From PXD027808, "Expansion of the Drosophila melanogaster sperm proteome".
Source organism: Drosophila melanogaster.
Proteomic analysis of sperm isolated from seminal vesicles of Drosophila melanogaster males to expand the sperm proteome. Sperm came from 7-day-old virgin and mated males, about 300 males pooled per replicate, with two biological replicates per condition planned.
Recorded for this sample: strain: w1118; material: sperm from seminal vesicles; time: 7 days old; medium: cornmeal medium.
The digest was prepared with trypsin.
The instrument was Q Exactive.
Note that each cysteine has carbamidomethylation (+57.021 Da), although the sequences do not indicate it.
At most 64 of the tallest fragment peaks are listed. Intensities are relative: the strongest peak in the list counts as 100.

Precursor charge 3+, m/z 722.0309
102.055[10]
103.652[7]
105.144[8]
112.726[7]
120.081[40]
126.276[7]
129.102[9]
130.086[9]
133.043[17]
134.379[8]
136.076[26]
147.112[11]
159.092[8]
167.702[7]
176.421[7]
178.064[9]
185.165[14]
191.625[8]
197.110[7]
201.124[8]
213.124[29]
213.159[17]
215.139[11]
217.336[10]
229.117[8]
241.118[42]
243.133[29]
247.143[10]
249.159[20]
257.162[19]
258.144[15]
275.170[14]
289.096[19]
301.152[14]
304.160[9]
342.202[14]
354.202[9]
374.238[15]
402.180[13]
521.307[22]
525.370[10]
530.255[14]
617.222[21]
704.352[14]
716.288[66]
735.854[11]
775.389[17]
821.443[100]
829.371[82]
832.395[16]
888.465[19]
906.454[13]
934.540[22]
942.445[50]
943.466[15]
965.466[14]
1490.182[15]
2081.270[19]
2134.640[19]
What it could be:
- DPEM[Oxidation]QVLLCQISNVFVQK (high)
Mods: oxidation on M4; Elemental formula: C94H154N24O30S2; Error: +0.2 ppm; Intensity explained: 56%; Bonds covered: 10 of 17; Protein match: Dynein-1, subspecies f (Dhc98D, Q9VAV5); Protein positions: 661-678; Species: Drosophila melanogaster; Measured neutral mass: 2163.071 Da; Order not fixed by the main ion series: D1-Q5, C9-Q10, S12-V14
Annotation:
  147.112 y1
  275.170 y2
  374.238 y3
  521.307 y4
  821.443 y7
  934.540 y8
  617.222 b5
  716.288 b6
  829.371 b7
  942.445 b8
  129.102 y1-H2O
  130.086 y1-NH3
  257.162 y2-H2O
  258.144 y2-NH3
  185.165 VL-CO internal
  201.124 IS internal
  213.159 VL internal
  247.143 VF internal
  289.096 CQ internal
  301.152 SNV internal
  402.180 LCQ internal
  102.055 Imm-E
  120.081 Imm-F
  133.043 Imm-C(cam)